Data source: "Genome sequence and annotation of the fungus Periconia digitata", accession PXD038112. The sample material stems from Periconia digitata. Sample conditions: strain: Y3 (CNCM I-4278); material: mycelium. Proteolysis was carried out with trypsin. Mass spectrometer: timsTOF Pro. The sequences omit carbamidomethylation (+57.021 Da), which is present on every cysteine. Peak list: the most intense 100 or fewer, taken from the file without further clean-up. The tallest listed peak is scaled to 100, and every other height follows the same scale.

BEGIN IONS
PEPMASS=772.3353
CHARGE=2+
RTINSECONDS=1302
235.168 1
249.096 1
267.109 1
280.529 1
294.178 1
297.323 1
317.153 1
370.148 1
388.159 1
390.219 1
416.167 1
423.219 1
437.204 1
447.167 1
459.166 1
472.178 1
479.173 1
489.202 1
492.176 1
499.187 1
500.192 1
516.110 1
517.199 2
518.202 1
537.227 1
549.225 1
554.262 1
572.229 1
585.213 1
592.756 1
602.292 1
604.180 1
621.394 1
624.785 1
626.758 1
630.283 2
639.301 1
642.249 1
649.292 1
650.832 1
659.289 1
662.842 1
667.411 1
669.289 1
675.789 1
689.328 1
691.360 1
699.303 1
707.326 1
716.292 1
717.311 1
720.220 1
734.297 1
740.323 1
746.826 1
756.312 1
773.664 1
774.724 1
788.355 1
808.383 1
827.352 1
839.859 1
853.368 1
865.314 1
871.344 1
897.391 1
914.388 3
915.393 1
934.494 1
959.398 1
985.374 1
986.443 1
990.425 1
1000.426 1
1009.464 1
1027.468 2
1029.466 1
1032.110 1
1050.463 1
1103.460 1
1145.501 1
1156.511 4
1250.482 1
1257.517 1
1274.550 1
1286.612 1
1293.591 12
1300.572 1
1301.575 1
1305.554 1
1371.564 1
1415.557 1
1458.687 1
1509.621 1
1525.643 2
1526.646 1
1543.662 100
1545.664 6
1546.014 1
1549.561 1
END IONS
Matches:
1. SYHELSASDMEFK [fairly high]
Molecular formula: C67H98N16O24S
Calculated monoisotopic mass: 1542.6661 Da
Precursor mass error: -6.5 ppm
Intensity explained: 77%
Bonds covered: 9 of 12
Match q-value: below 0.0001
Organism: Periconia digitata
Observed mass: 1542.656 Da
Order not fixed by the main ion series: S1-H3, F12-K13
Fragment assignments:
y2+ 294.178
y3+ 423.219
y4+ 554.262
y5+ 669.289
y6+ 756.312
y7+ 827.352
y8+ 914.388
y9+ 1027.468
y10+ 1156.511
b3+ 388.159
b4+ 517.199
b5+ 630.283
b6+ 717.311
b7+ 788.355
b11+ 1250.482
y4-NH3+ 537.227
y9-H2O+ 1009.464
b3-H2O+ 370.148
b4-H2O+ 499.187
b6-H2O+ 699.303
a4+ 489.202
a5+ 602.292
precursor+ 1543.662
b4+ M+1 518.202
y8+ M+1 915.393